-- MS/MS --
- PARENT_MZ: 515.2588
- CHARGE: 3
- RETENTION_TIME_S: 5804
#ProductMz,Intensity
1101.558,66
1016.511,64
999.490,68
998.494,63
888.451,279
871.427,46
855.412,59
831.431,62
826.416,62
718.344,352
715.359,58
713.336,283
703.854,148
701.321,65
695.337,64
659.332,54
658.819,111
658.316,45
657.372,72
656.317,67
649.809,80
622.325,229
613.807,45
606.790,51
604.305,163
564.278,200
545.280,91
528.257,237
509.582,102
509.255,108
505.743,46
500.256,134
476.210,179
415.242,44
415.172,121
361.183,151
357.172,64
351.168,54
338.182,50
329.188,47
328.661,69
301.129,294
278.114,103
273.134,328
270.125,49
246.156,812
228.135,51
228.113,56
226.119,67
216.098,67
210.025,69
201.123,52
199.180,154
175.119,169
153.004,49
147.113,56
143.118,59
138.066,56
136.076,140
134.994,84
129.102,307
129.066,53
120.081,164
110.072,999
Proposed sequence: HYGGLQGLNKDDAR 0.99
Elemental formula: C65H102N22O22
Calculated monoisotopic mass: 1542.7539 Da
Bond coverage: 12 of 13
Source protein: 2,3-bisphosphoglycerate-dependent phosphoglycerate mutase (gpmA, P65708)
Location: 89-102
Organism: Staphylococcus aureus
Observed mass: 1542.755 Da
Order not shown by the fragments: none
Peak annotations: 110.072 -> H immonium, 136.076 -> Y immonium, 175.119 -> y_1, 228.135 -> internal LN, 246.156 -> y_2, 273.134 -> a_2, 278.114 -> internal YGG, 301.129 -> b_2, 328.661 -> b_6²⁺, 351.168 -> y_6-NH3²⁺, 357.172 -> b_7²⁺, 361.183 -> y_3, 415.172 -> b_4, 476.210 -> y_4, 509.255 -> prec-H2O³⁺, 509.582 -> prec-NH3³⁺, 528.257 -> b_5, 604.305 -> y_5, 613.807 -> y_12-NH3²⁺, 622.325 -> y_12²⁺, 649.809 -> b_12²⁺, 656.317 -> b_6, 701.321 -> y_6-NH3, 703.854 -> y_13²⁺, 713.336 -> b_7, 718.344 -> y_6, 826.416 -> b_8, 831.431 -> y_7, 871.427 -> y_8-NH3, 888.451 -> y_8, 998.494 -> y_9-H2O, 999.490 -> y_9-NH3, 1016.511 -> y_9

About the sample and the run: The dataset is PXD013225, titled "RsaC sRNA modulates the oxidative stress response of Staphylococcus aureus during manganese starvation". Derived from Staphylococcus aureus. Sample conditions: material: cytoplasmic proteins; method: label-free nanoLC-MS/MS. Proteins were digested with trypsin.